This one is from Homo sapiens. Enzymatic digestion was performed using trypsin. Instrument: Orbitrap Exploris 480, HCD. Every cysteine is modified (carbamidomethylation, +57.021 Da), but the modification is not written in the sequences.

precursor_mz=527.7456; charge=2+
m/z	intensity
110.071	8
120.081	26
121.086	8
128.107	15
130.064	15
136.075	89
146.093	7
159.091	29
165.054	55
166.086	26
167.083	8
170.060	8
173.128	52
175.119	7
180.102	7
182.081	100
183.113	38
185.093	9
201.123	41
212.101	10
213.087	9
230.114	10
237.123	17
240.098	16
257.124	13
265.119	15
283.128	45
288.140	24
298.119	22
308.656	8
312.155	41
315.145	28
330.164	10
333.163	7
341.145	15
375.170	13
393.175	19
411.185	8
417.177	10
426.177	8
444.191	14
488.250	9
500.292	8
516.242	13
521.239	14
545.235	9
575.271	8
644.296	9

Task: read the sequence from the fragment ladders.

The precursor has m/z 527.7456 and charge 2+, which gives a neutral mass of 1053.477 Da.

The y ions, taken from the C-terminus, build up from water plus a proton (19.018):
y1 182.081: +163.063 = Y
y2 283.128: +101.047 = T
y3 411.185: +128.057 = Q
Mass difference, last y ion to MH+: 643.30 = a stretch that the mass alone does not identify

b ladder (N-terminus first), start = proton (1.007):
b2 201.123: +200.116 = a gap consistent with L/I + S, or T + V
b3 330.164: +129.041 = E
b4 516.242: +186.078 = W
b5 644.296: +128.054 = Q
From the last b ion up to MH+ less water: 392.18 = a stretch that the mass alone does not identify

Combined: (200.116 Da)EWQQTY. These steps give only the mass of each gap.

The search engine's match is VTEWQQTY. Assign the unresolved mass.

200.116 Da is VT, whose residues add up to 200.116.
Total: 1053.477 Da calculated, 1053.477 Da from the precursor.

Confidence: 0.99
What each peak is: 182.081 [y_1], 136.075 [imm(Y)], 173.128 [a_2], 283.128 [y_2], 201.123 [b_2], 312.155 [b_3-H2O], 183.113 [b_2-H2O], 159.091 [imm(W)], 315.145 [int. WQ], 393.175 [y_3-H2O], 265.119 [y_2-H2O], 521.239 [y_4-H2O], 516.242 [b_4], 257.124 [int. QQ], 212.101 [int. QT-H2O], 417.177 [int. TEW], 330.164 [b_3], 230.114 [int. QT], 644.296 [b_5], 545.235 [int. TEWQ], 488.250 [a_4], 411.185 [y_3]